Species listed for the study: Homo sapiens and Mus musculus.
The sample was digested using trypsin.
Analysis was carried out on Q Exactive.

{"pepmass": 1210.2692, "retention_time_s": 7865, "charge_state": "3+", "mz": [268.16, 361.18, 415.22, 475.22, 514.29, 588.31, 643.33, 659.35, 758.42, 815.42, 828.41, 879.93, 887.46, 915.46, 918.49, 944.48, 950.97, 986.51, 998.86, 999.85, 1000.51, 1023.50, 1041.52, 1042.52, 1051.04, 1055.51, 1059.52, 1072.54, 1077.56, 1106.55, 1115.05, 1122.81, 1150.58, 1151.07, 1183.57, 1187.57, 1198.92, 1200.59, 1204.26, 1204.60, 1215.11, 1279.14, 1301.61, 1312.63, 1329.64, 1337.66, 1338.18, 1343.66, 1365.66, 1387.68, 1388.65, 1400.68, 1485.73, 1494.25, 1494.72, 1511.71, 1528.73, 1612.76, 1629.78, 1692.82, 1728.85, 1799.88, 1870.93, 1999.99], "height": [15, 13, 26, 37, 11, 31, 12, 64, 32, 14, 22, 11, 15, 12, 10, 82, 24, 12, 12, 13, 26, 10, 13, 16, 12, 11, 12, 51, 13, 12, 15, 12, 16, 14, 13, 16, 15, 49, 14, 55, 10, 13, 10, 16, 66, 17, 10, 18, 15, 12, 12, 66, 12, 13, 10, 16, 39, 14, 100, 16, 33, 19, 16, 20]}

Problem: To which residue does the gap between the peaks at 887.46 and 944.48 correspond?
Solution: The match is glycine (G): gap 57.02, residue mass 57.02.

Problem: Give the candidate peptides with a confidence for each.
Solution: LTAEVENAKCQNSKLEAAVTQAEQQGEVALNDAR 0.99

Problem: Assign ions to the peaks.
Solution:
- 361.18: y3
- 475.22: y4
- 588.31: y5
- 659.35: y6
- 758.42: y7
- 887.46: y8
- 944.48: y9
- 1072.54: y10
- 1200.59: y11
- 1329.64: y12
- 1400.68: y13
- 1528.73: y14
- 1629.78: y15
- 1728.85: y16
- 1799.88: y17
- 1870.93: y18
- 415.22: b4
- 514.29: b5
- 643.33: b6
- 828.41: b8
- 1059.52: b10
- 1187.57: b11
- 1301.61: b12
- 1388.65: b13
- 815.42: b15^2+
- 879.93: b16^2+
- 915.46: b17^2+
- 950.97: b18^2+
- 1999.99: b19
- 1000.51: b19^2+
- 1051.04: b20^2+
- 1115.05: b21^2+
- 1150.58: b22^2+
- 1215.11: b23^2+
- 1279.14: b24^2+
- 1485.73: b28^2+
- 1055.51: y10-NH3
- 1183.57: y11-NH3
- 1312.63: y12-NH3
- 1511.71: y14-NH3
- 1612.76: y15-NH3
- 268.16: b3-H2O
- 1042.52: b20-NH3^2+
- 1106.55: b21-NH3^2+
- 1204.26: precursor-H2O^3+
- 1204.60: precursor-NH3^3+